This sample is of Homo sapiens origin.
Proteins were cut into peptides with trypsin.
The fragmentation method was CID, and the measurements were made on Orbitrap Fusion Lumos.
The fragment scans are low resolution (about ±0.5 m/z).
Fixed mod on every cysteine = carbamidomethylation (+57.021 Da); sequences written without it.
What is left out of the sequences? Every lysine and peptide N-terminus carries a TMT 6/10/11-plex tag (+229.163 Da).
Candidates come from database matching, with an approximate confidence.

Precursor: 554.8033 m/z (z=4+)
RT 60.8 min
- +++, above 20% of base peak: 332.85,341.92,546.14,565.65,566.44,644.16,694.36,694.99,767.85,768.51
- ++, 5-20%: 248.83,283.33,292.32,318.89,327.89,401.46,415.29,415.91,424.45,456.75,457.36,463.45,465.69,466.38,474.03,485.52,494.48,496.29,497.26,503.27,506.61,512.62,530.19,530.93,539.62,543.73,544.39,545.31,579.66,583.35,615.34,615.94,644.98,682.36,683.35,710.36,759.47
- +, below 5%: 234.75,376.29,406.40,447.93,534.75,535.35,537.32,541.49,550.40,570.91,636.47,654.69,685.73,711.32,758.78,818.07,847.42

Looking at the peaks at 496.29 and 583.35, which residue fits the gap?
Spacing 87.06 -> serine (S), residue mass 87.03.

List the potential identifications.
EHSVFTGVAIVHCSSK
Certainty: secure

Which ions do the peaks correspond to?
b2 2+ at 248.83 | b3 2+ at 292.32 | b4 2+ at 341.92 | y1 at 376.29 | b5 2+ at 415.29 | y5 2+ at 424.45 | y6 2+ at 474.03 | b7 2+ at 494.48 | b2 at 496.29 | y12 3+ at 512.62 | b8 2+ at 543.73 | b3 at 583.35 | y9 2+ at 615.34 | y10 2+ at 644.16 | b4 at 682.36 | b4 isotope at 683.35 | y11 2+ at 694.36 | y4 at 710.36 | y4 isotope at 711.32 | y12 2+ at 767.85 | y5 at 847.42

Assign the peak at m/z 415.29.
m/z 415.29: b5 2+, the first 5 residues (EHSVF), charge 2+.